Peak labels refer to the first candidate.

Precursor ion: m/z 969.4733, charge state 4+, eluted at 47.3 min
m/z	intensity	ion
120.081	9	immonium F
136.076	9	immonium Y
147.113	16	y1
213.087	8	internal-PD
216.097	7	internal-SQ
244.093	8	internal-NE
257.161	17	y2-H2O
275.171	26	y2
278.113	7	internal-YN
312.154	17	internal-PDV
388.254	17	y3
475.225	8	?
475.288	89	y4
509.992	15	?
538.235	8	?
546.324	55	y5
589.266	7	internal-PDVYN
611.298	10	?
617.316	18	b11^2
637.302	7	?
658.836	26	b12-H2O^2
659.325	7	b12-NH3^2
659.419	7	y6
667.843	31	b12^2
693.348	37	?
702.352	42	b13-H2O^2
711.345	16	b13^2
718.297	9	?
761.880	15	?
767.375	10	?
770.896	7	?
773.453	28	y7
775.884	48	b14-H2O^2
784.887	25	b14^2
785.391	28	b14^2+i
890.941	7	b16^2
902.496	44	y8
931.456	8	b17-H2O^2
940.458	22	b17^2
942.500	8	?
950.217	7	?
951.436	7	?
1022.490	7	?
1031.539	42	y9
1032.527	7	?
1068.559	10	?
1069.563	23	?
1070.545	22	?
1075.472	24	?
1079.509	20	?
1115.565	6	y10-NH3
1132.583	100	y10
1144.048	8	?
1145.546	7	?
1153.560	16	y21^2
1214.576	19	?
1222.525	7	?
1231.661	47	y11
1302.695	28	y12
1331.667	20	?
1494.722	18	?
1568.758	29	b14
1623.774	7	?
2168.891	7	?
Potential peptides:
- LPLQQHETASQTSFPDVYNEGTQAVTEENIASLQK with an M+1 precursor, probability 45%
- LPLQQHETASQTSFPDVYN[Deamidated]EGTQAVTEENIASLQK, probability 40%
- anything else, probability 15%
Source protein: Golgin subfamily B member 1 (GOLGB1, Q14789)
Observed mass: 3873.864 Da (M+1 peak)

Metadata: Sampled organism(s): Homo sapiens. The digest was prepared with trypsin. Fragmented by HCD.